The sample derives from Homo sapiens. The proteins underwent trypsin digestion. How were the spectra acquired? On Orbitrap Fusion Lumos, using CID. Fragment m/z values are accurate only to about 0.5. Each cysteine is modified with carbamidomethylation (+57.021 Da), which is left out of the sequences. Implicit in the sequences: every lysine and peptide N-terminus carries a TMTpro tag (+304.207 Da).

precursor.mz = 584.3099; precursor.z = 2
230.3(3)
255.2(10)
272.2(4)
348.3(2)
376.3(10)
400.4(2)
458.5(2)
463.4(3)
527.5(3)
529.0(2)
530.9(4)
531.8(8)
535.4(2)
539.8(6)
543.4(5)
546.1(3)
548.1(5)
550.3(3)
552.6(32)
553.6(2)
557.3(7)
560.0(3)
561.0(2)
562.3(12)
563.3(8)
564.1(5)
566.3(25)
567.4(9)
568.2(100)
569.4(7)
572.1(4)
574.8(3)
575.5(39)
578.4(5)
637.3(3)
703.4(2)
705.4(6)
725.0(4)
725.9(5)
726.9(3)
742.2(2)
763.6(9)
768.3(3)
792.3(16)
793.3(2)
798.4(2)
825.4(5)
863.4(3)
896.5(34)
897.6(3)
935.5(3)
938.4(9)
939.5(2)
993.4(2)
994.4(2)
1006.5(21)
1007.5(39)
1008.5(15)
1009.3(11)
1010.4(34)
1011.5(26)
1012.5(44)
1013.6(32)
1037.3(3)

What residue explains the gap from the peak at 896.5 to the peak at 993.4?
Delta = 96.9; match: proline (P) (residue mass 97.1).

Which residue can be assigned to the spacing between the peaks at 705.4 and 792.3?
The distance between the peaks is 86.9, which fits the residue mass of serine (S), 87.0.

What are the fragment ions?
y2 272.2; y7 705.4; y8 792.3; b1 376.3; b2 463.4; b3 550.3; b4 637.3; b5 768.3; b6 825.4; b7 896.5; b8 993.4; y2-NH3 255.2; a1 348.3; precursor-H2O(2+) 575.5; y8 iso1 793.3; b7 iso1 897.6

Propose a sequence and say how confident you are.
- ASSSMGAPR | 99%

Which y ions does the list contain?
y2, y7 and y8.